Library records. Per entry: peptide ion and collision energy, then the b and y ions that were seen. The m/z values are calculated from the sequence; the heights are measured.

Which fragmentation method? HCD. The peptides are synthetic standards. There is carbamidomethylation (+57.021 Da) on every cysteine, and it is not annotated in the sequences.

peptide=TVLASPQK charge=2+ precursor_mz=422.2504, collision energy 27
[147.113,1](y1) [201.123,40](b2) [314.207,4](b3) [322.192,3](y6++) [372.224,22](y3)
[459.256,15](y4) [530.293,22](y5) [643.377,100](y6) [742.446,2](y7)

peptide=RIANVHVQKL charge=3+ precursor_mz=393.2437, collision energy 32
[132.102,37](y1) [260.197,68](y2) [270.192,10](b2) [312.695,7](y5++) [341.230,17](b3)
[346.204,88](b6++) [362.229,2](y6++) [395.738,25](b7++) [455.272,77](b4) [459.767,19](b8++)
[523.815,4](b9++) [554.341,100](b5) [624.383,6](y5) [691.400,33](b6) [790.468,12](b7)
[918.527,3](b8)

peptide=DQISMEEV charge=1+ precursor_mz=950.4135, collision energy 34
[118.086,5](y1) [244.093,100](b2) [247.129,3](y2) [357.177,19](b3) [376.171,2](y3)
[444.209,11](b4) [507.212,1](y4) [575.249,2](b5) [704.292,2](b6)

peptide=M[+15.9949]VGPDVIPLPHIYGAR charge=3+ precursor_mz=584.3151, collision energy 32
[175.119,2](y1) [247.111,33](b2) [303.178,3](y3) [304.133,18](b3) [358.696,9](y6++)
[407.222,49](y7++) [463.764,2](y8++) [466.241,13](y4) [512.290,28](y9++) [516.212,2](b5)
[568.832,13](y10++) [579.325,17](y5) [615.281,5](b6) [618.367,1](y11++) [675.880,1](y12++)
[716.384,8](y6) [724.406,3](y13++) [728.365,6](b7) [752.917,2](y14++) [813.437,42](y7)
[926.521,5](y8) [1023.573,100](y9) [1136.657,8](y10) [1235.726,1](y11) [1350.753,1](y12)

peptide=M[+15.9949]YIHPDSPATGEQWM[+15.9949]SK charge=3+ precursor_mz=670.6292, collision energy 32
[147.113,17](y1) [234.145,46](y2) [311.106,25](b2) [348.163,6](y5++) [381.180,55](y3)
[387.168,5](b6++) [412.684,1](y6++) [424.190,42](b3) [430.684,31](b7++) [441.195,4](y7++)
[479.210,34](b8++) [491.719,13](y8++) [514.729,10](b9++) [561.249,67](b4) [565.253,8](b10++)
[567.260,100](y4) [575.763,13](y10++) [593.763,4](b11++) [619.280,3](y11++) [658.302,5](b5)
[695.318,51](y5) [725.319,3](y13++) [773.329,16](b6) [793.849,2](y14++) [815.354,4](b14++)
[824.361,29](y6) [860.361,92](b7) [881.382,84](y7) [957.413,2](b8) [982.430,52](y8)
[1028.451,52](b9) [1053.467,13](y9) [1129.498,4](b10) [1150.520,5](y10) [1186.520,5](b11)
[1237.552,2](y11) [1315.562,4](b12) [1443.621,2](b13) [1449.631,1](y13)

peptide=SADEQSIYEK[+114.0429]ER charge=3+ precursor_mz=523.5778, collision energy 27
[159.076,23](b2) [175.119,9](y1) [273.653,2](y3++) [274.103,9](b3) [304.162,9](y2)
[338.175,2](y4++) [403.146,5](b4) [419.706,23](y5++) [476.248,2](y6++) [519.764,3](y7++)
[531.205,5](b5) [546.299,26](y3) [583.794,7](y8++) [618.237,13](b6) [648.315,5](y9++)
[675.342,40](y4) [697.807,2](b11++) [705.828,20](y10++) [731.321,3](b7) [741.347,6](y11++)
[838.405,100](y5) [951.489,12](y6) [1038.521,21](y7) [1166.580,3](y8)

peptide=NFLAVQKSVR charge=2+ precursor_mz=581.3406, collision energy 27
[175.119,9](y1) [262.119,59](b2) [274.187,2](y2) [358.724,3](y6++) [361.219,14](y3)
[375.203,54](b3) [394.243,11](y7++) [446.240,23](b4) [450.785,58](y8++) [489.314,14](y4)
[524.319,21](y9++) [545.308,7](b5) [617.373,37](y5) [716.441,47](y6) [787.478,100](y7)
[888.494,1](b8) [900.562,61](y8) [987.562,2](b9)

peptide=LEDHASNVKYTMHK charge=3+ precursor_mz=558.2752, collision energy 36
[147.113,48](y1) [243.134,35](b2) [284.172,81](y2) [358.161,5](b3) [404.213,5](y6++)
[415.212,23](y3) [495.220,35](b4) [516.260,43](y4) [566.257,30](b5) [589.803,17](y10++)
[653.289,17](b6) [658.332,30](y11++) [679.323,100](y5) [715.846,17](y12++) [767.332,56](b7)
[780.367,14](y13++) [807.418,42](y6) [866.400,37](b8) [906.487,11](y7) [1020.530,5](y8)
[1107.562,22](y9) [1178.599,17](y10)